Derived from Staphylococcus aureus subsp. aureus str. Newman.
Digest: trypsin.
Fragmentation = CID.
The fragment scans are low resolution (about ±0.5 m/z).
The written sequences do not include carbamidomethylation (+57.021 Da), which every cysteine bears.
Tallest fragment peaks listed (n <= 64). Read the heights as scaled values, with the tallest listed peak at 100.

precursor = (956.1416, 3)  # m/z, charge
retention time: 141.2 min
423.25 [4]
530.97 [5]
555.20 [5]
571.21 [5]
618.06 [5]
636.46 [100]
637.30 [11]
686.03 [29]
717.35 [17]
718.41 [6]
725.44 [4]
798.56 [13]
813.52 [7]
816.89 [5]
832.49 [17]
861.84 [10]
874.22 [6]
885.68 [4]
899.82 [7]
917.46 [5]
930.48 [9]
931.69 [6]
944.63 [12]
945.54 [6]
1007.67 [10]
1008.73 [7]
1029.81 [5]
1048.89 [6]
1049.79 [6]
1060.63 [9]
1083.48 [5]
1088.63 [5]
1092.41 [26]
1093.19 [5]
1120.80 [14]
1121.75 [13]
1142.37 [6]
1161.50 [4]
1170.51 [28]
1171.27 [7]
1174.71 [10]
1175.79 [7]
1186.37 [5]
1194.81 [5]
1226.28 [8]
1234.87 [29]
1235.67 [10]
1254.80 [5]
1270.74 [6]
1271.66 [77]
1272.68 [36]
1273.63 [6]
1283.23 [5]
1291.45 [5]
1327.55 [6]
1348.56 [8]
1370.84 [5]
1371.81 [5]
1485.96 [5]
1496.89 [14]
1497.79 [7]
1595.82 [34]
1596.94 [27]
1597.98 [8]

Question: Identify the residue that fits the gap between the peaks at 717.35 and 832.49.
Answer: The gap comes to 115.14. The residue that fits is aspartate (D), residue mass 115.03.

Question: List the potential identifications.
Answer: GIDIEGVSHVINFDVPNDIDFFTHR(+10), 0.99

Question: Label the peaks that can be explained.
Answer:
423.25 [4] y3
530.97 [5] y8^2
555.20 [5] n/a
571.21 [5] n/a
618.06 [5] b12^2
636.46 [100] y10^2
637.30 [11] n/a
686.03 [29] y11^2
717.35 [17] y5
718.41 [6] y5 M+1
725.44 [4] n/a
798.56 [13] b15^2
813.52 [7] n/a
816.89 [5] n/a
832.49 [17] y6
861.84 [10] n/a
874.22 [6] y14^2
885.68 [4] n/a
899.82 [7] n/a
917.46 [5] n/a
930.48 [9] y15^2
931.69 [6] n/a
944.63 [12] n/a
945.54 [6] n/a
1007.67 [10] b10
1008.73 [7] b10 M+1
1029.81 [5] n/a
1048.89 [6] y17^2
1049.79 [6] n/a
1060.63 [9] y8
1083.48 [5] n/a
1088.63 [5] n/a
1092.41 [26] y18^2
1093.19 [5] n/a
1120.80 [14] b11
1121.75 [13] n/a
1142.37 [6] n/a
1161.50 [4] n/a
1170.51 [28] y20^2
1171.27 [7] n/a
1174.71 [10] y9
1175.79 [7] y9 M+1
1186.37 [5] n/a
1194.81 [5] n/a
1226.28 [8] n/a
1234.87 [29] y21^2 or b12
1235.67 [10] n/a
1254.80 [5] y10-17
1270.74 [6] n/a
1271.66 [77] y10
1272.68 [36] y10 M+1
1273.63 [6] n/a
1283.23 [5] n/a
1291.45 [5] y22^2
1327.55 [6] n/a
1348.56 [8] n/a
1370.84 [5] y11
1371.81 [5] y11 M+1
1485.96 [5] y12
1496.89 [14] b14
1497.79 [7] b14 M+1
1595.82 [34] b15
1596.94 [27] b15 M+1
1597.98 [8] n/a

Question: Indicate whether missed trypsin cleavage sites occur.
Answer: It has none.

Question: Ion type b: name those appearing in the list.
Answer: b10, b11, b12, b14 and b15.

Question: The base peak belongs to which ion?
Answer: m/z 636.46 is assigned as y10^2, that is, the last 10 residues (PNDIDFFTHR), charge 2+.

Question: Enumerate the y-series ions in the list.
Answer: y3, y5, y6, y8, y9, y10, y11, y12, y14, y15, y17, y18, y20 and y22.